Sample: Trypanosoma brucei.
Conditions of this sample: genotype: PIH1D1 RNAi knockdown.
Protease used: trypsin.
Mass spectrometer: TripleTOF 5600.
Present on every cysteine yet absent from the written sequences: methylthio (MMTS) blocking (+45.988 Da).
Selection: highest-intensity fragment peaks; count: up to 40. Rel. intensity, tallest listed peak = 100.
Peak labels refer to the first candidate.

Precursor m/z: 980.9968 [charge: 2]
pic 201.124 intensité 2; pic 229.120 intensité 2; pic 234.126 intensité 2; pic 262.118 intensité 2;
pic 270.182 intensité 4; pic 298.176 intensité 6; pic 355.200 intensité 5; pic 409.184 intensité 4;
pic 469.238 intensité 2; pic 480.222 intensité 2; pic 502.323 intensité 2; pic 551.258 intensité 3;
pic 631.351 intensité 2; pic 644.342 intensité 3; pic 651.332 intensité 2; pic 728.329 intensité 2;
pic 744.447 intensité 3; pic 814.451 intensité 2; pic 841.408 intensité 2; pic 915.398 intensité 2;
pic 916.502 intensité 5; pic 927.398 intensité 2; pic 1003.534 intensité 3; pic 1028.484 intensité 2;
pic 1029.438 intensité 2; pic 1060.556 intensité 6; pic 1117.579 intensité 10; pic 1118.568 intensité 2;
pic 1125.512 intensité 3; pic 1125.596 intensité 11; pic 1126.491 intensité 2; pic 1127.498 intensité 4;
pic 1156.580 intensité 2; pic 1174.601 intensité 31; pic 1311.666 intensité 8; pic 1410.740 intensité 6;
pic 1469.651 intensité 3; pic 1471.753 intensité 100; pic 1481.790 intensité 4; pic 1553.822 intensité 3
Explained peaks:
814.451	y6+
1125.596	y9+
1311.666	y11+
1410.740	y12+
1481.790	y13+
262.118	b2+
409.184	b3+
480.222	b4+
551.258	b5+
234.126	a2+
Proposed sequence: NFFAAVGEPVDIFIHER
Probability: 0.90
Could also be: n/a
Elemental formula: C92H133N23O25 | Calculated mass: 1959.9843 Da | From protein: RNA-binding protein, putative (30M24.225, Q586R7) | Residues: 223-239